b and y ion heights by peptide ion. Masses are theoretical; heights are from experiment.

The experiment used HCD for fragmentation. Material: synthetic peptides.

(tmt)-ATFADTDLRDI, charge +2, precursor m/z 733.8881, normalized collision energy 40
516.314	999 "y4",
403.230	579 "y3",
951.462	350 "b7",
735.387	340 "b5",
301.207	290 "b1",
402.255	220 "b2",
549.323	200 "b3",
732.389	170 "y6",
620.361	150 "b4",
247.129	50 "y2",
610.827	50 "b9 2+",
668.341	40 "b10 2+",
836.435	40 "b6",
918.453	30 "y8",
1065.521	30 "y9",
1166.569	30 "y10",
631.341	20 "y5",
847.416	20 "y7",
1064.546	20 "b8",
132.102	10 "y1"

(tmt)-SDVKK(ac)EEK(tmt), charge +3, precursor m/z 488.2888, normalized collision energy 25
505.318	999 "y2",
634.361	749 "y3",
415.253	539 "b5 2+",
479.774	430 "b6 2+",
376.276	360 "y1",
402.737	290 "y4 2+",
659.393	280 "b4",
804.466	150 "y4",
330.200	110 "b4 2+",
544.295	70 "b7 2+",
829.498	40 "b5",
516.319	20 "y6 2+",
317.684	10 "y3 2+"

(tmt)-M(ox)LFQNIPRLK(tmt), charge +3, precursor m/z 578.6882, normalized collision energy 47
376.276	999 "y1",
489.360	839 "y2",
371.760	446 "y4 2+",
742.514	410 "y4",
1358.782	410 "b9",
679.430	339 "y9 2+",
622.887	321 "y8 2+",
490.290	303 "b2",
377.206	285 "b1",
637.358	161 "b3",
428.303	143 "y5 2+",
549.353	125 "y7 2+",
969.641	125 "y6",
1244.768	125 "y8",
1097.699	107 "y7",
485.324	89 "y6 2+",
765.417	71 "b4",
855.598	71 "y5",
879.460	54 "b5"

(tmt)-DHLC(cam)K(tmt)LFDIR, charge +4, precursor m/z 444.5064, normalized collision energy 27
288.203	999 "y2",
496.608	919 "b8 3+",
482.256	310 "b2",
371.548	280 "b5 3+",
409.242	220 "b6 3+",
590.839	170 "y7 2+",
241.632	150 "b2 2+",
510.824	110 "y6 2+",
378.189	80 "b4 2+",
175.119	60 "y1",
298.174	60 "b3 2+",
345.197	60 "b1",
431.923	50 "y8 3+",
647.381	50 "y8 2+",
403.230	40 "y3",
458.265	40 "b7 3+",
550.298	40 "y4",
663.382	30 "y5",
556.818	20 "b5 2+",
595.340	20 "b3",
477.609	10 "y9 3+"